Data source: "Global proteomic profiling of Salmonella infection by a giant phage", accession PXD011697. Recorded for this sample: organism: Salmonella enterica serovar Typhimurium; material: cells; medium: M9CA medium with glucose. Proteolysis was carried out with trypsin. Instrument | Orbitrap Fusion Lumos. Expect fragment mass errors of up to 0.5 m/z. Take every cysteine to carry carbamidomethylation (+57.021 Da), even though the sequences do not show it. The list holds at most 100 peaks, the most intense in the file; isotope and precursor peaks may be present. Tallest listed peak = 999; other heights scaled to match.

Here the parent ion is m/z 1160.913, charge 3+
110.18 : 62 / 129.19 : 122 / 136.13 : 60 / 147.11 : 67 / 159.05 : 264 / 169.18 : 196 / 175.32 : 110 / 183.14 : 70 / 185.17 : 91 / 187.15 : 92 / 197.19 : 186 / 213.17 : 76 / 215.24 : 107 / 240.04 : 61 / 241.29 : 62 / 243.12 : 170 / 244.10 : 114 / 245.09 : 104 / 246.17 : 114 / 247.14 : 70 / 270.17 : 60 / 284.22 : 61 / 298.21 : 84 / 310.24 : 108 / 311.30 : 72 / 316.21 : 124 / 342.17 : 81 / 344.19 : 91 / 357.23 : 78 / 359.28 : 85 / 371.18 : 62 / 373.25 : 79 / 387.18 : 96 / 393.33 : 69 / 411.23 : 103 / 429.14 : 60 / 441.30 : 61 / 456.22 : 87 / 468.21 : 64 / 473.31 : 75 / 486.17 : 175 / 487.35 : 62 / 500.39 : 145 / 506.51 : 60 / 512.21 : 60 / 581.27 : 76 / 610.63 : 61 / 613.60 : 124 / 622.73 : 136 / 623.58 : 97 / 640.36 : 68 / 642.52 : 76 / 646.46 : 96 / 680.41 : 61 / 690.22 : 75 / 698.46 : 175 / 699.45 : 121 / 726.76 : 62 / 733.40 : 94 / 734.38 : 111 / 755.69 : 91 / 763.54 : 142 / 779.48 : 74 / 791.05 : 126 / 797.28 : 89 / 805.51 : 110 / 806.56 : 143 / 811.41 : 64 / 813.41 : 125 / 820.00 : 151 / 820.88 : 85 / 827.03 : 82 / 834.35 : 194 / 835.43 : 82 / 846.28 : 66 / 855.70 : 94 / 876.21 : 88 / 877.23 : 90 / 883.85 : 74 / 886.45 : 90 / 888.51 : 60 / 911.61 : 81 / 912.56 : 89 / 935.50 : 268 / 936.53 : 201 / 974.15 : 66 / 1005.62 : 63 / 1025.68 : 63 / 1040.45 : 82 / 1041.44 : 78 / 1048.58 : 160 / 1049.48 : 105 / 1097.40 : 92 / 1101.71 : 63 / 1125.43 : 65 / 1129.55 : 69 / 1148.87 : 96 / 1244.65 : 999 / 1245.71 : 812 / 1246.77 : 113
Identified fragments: y2 +AR 246.17 | y3 +L 359.28 | y6 +SAE 646.46 | y7 +S 733.40 | y8 +T 834.35 | y9 +T 935.50 | y10 +L 1048.58 | y12 +PV 1244.65 | b2 +LE 243.12 | b3 +W 429.14 | b4 +G 486.17 | b6 +PD 698.46 | b13++ 763.54 | b14++ +L 820.00 | y3-NH3 342.17 | y11-H2O 1129.55 | b3-H2O 411.23 | immonium H 110.18 | immonium W 159.05 | b4 iso1 487.35 | y8 iso1 835.43 | y9 iso1 936.53 | y10 iso1 1049.48 | y12 iso1 1245.71
Best hit: LEWGPDFQQHETGLIAADEVPVLTTSSAELAR
How sure: 99%
Molecular formula: C154H238N40O52; Theoretical neutral mass: 3479.7209 Da; Share of listed intensity explained: 41%; Cleavages seen: 14 of 31; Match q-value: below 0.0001; Observed mass: 3479.717 Da; Order taken from the database: L1-E2, P5-D6, F7-G13, I15-V20, P21-V22, S27-E29, A31-R32